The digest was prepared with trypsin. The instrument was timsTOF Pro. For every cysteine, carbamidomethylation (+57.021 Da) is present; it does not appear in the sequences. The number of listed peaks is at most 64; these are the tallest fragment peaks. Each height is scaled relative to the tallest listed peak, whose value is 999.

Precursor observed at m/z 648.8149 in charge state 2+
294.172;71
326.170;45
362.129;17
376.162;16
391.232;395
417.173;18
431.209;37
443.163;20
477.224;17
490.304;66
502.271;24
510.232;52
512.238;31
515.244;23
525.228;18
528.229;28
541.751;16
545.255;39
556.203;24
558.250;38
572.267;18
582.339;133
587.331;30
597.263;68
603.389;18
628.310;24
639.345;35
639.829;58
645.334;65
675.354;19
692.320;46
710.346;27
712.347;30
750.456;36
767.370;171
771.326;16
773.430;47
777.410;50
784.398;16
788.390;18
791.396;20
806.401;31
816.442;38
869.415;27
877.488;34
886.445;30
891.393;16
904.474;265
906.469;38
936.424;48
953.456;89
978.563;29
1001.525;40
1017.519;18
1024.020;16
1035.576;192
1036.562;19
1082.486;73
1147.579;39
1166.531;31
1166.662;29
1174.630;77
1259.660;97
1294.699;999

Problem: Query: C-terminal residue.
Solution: R, that is, arginine.

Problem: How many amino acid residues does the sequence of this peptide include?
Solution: 11 residues.

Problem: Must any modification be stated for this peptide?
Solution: No modification to report.

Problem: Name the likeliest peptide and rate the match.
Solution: ITEWGLSYDGR
Conf.: firm, 99%

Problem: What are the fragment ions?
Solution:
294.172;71 [n/a]
326.170;45 [b(3)-H2O]
362.129;17 [n/a]
376.162;16 [n/a]
391.232;395 [n/a]
417.173;18 [n/a]
431.209;37 [n/a]
443.163;20 [n/a]
477.224;17 [y(8)++]
490.304;66 [n/a]
502.271;24 [n/a]
510.232;52 [y(4)]
512.238;31 [n/a]
515.244;23 [n/a]
525.228;18 [n/a]
528.229;28 [n/a]
541.751;16 [y(9)++]
545.255;39 [n/a]
556.203;24 [n/a]
558.250;38 [n/a]
572.267;18 [n/a]
582.339;133 [n/a]
587.331;30 [n/a]
597.263;68 [y(5)]
603.389;18 [n/a]
628.310;24 [n/a]
639.345;35 [n/a]
639.829;58 [n/a]
645.334;65 [n/a]
675.354;19 [n/a]
692.320;46 [n/a]
710.346;27 [y(6)]
712.347;30 [n/a]
750.456;36 [n/a]
767.370;171 [y(7)]
771.326;16 [n/a]
773.430;47 [n/a]
777.410;50 [n/a]
784.398;16 [n/a]
788.390;18 [n/a]
791.396;20 [n/a]
806.401;31 [n/a]
816.442;38 [n/a]
869.415;27 [n/a]
877.488;34 [n/a]
886.445;30 [n/a]
891.393;16 [n/a]
904.474;265 [n/a]
906.469;38 [n/a]
936.424;48 [y(8)-NH3]
953.456;89 [y(8)]
978.563;29 [n/a]
1001.525;40 [n/a]
1017.519;18 [n/a]
1024.020;16 [n/a]
1035.576;192 [n/a]
1036.562;19 [n/a]
1082.486;73 [y(9)]
1147.579;39 [n/a]
1166.531;31 [y(10)-NH3]
1166.662;29 [n/a]
1174.630;77 [n/a]
1259.660;97 [n/a]
1294.699;999 [n/a]
Looks chimeric with: MKGNNFIVPFK, charge 2, m/z 647.85; its peaks: y(3) 391.232, b(4) 431.209, y(4) 490.304, b(5) 545.255, y(5) 603.389, b(6) 692.320, y(6) 750.456, b(8) 904.474, b(9) 1001.525